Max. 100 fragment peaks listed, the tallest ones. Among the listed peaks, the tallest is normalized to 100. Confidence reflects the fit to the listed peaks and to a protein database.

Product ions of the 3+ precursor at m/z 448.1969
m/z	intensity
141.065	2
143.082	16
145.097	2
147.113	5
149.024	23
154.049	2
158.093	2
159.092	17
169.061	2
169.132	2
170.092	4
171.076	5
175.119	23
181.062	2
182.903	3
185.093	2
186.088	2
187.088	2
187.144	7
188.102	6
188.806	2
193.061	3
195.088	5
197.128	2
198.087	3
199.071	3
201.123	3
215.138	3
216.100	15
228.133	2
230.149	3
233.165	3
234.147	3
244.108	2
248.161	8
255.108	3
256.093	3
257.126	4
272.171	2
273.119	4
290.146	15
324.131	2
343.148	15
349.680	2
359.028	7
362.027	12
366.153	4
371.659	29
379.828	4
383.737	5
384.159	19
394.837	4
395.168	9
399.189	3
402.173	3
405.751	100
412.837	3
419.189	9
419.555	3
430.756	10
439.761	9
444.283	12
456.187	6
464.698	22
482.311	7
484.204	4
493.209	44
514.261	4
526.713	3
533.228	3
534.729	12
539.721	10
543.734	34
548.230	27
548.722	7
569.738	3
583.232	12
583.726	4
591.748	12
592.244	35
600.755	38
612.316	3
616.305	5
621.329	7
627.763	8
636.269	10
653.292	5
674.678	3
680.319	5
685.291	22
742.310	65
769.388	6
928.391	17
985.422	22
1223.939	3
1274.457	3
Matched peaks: 175.119 -> y1, 290.146 -> y2, 419.189 -> y3, 548.230 -> y4, 685.291 -> y5, 343.148 -> y5^2, 742.310 -> y6, 371.659 -> y6^2, 928.391 -> y7, 464.698 -> y7^2, 985.422 -> y8, 493.209 -> y8^2, 543.734 -> y9^2, 600.755 -> y10^2, 636.269 -> y11^2, 143.082 -> b2, 257.126 -> b3, 158.093 -> y1-17, 273.119 -> y2-17, 456.187 -> y7-17^2, 484.204 -> y8-18^2, 534.729 -> y9-18^2, 591.748 -> y10-18^2, 592.244 -> y10-17^2, 627.763 -> y11-17^2, 186.088 -> AN internal, 188.102 -> NT-28 internal, 195.088 -> GH internal, 198.087 -> NT-18 internal, 216.100 -> NT internal, 244.108 -> GW internal, 324.131 -> GHE internal, 159.092 -> immonium W
Suggested sequence: AANTGWGHEEDR (0.99)
PTMs: none
Elemental formula: C55H79N19O21
Calculated mass: 1341.5698 Da
Precursor mass error: -0.7 ppm
Explained intensity: 57%
Bond coverage: 11 of 11
Precursor neutral mass: 1341.569 Da

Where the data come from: Source species: Arabidopsis thaliana. Proteins were proteolysed with trypsin. These spectra were measured on Q Exactive.